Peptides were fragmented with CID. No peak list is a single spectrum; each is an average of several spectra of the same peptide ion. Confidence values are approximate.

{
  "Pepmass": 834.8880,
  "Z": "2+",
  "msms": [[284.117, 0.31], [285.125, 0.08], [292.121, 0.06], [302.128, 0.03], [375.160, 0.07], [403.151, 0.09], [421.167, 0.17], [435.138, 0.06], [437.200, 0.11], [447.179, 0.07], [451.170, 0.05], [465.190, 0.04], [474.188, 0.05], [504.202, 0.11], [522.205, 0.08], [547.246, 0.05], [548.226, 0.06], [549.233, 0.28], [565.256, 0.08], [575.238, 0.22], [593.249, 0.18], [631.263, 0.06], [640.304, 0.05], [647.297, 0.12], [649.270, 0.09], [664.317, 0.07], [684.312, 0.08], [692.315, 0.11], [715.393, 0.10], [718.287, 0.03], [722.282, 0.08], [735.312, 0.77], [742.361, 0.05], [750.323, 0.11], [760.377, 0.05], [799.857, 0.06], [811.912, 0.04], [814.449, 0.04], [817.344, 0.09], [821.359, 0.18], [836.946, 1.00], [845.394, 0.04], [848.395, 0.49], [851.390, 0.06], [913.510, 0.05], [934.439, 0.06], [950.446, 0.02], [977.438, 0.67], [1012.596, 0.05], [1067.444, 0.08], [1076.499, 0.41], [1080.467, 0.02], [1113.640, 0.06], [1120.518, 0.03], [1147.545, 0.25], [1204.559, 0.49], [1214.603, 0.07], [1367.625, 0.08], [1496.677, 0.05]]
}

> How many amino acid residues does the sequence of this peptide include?
Residue count: 14.

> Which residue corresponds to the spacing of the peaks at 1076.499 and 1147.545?
Difference 71.046, in line with alanine (A) (residue mass 71.037).

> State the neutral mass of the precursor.
1667.761 Da, the result of (m/z minus 1.00728) times 2.

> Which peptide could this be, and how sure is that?
ATEYGAVEIWMNER (0.99)

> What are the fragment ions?
y4+ 549.23
y5+ 735.31
y6+ 848.40
y7+ 977.44
y8+ 1076.50
y9+ 1147.55
y10+ 1204.56
y11+ 1367.63
y11++ 684.31
y12+ 1496.68
b3+ 302.13
b4+ 465.19
b5+ 522.21
b6+ 593.25
b7+ 692.32
b8+ 821.36
b9+ 934.44
b10+ 1120.52
y5-NH3+ 718.29
b3-H2O+ 284.12
b4-H2O+ 447.18
b5-H2O+ 504.20
b6-H2O+ 575.24
a4+ 437.20
a6+ 565.26
a7+ 664.32
int(YGA) 292.12
int(EYGA) 421.17
int(TEYG) 451.17
b3-H2O+ isotope 285.13